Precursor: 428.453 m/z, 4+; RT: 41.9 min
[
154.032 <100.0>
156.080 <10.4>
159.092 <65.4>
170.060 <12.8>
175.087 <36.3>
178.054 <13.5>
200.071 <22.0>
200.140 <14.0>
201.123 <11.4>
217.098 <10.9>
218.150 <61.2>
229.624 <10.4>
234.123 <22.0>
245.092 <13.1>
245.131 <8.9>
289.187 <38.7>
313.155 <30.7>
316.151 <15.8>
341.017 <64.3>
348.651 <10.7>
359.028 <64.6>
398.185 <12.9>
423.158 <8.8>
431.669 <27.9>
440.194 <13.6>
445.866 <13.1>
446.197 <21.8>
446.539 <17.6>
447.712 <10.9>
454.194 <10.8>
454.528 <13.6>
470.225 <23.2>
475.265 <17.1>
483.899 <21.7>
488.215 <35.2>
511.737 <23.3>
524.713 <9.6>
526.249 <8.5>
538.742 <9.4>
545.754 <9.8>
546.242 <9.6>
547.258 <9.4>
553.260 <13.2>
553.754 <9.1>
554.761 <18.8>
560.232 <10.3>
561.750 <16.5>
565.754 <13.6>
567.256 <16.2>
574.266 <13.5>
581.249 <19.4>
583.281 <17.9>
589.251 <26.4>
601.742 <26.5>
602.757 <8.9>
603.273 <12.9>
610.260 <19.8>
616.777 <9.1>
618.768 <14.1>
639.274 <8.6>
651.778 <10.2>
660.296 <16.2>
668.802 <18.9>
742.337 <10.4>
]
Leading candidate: NFINNPLAQADWAAK with a calcium ion in place of two protons (+37.947 Da) (unlocalised) - 40% or something unlisted - 60%
Neutral mass: 1709.783 Da
Fragment ions: W immonium at 159.092, y2-H2O at 200.140, y2-NH3 at 201.123, y2 at 218.150, y4-NH3++ at 229.624, a2 at 234.123, b2-NH3 at 245.092, y3 at 289.187, y4 at 475.265, y10-H2O++ at 545.754, y10-NH3++ at 546.242, y10++ at 554.761, y12++ at 668.802

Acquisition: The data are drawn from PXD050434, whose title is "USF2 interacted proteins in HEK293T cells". Sample: Homo sapiens. Sample conditions: strain: HEK293T; material: cells; genotype: overexpression of GFP-USF2; treatment: GFP-Trap pull-down (bait GFP-USF2); extract: GFP-Trap eluate. Cleaved with trypsin. Acquisition details: instrument Orbitrap Exploris 240, fragmentation HCD.